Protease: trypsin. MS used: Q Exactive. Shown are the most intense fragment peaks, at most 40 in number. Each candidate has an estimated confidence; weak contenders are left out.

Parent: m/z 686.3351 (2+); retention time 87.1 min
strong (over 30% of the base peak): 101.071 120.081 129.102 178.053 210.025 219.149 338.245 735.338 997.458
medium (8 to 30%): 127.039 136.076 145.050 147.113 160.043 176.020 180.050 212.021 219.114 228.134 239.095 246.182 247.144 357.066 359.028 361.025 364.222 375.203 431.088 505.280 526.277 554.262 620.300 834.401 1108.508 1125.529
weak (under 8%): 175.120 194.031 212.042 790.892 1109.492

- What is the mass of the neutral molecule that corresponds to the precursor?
  The calculation (m/z − 1.00728) × 2 returns 1370.656 Da.

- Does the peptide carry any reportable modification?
  Modified: yes (carbamidomethylation on C8).

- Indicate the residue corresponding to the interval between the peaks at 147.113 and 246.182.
  The gap equals 99.069 and corresponds to valine (V), which has a residue mass of 99.068.

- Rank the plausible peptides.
  1) FVQYVDDC[Carbamidomethyl]VVK [0.99]

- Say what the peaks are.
  147.113  y1 +K
246.182  y2 +V
505.280  y4 +C[Carbamidomethyl]V
620.300  y5 +D
735.338  y6 +D
834.401  y7 +V
997.458  y8 +Y
1125.529  y9 +Q
247.144  b2 +FV
375.203  b3 +Q
129.102  y1-H2O
1108.508  y9-NH3
554.262  y9-H2O++
219.149  a2
228.134  VQ internal
101.071  imm. Q
120.081  imm. F
136.076  imm. Y

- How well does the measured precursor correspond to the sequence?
  Using the theoretical m/z of 686.3343, one obtains an error of +1.2 ppm.

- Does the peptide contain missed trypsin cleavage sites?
  Missed sites: 0.

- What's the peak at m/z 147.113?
  mz=147.113; ion=y1; description=the last residue (K), charge 1+

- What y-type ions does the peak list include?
  y1, y2, y4, y5, y6, y7, y8 and y9.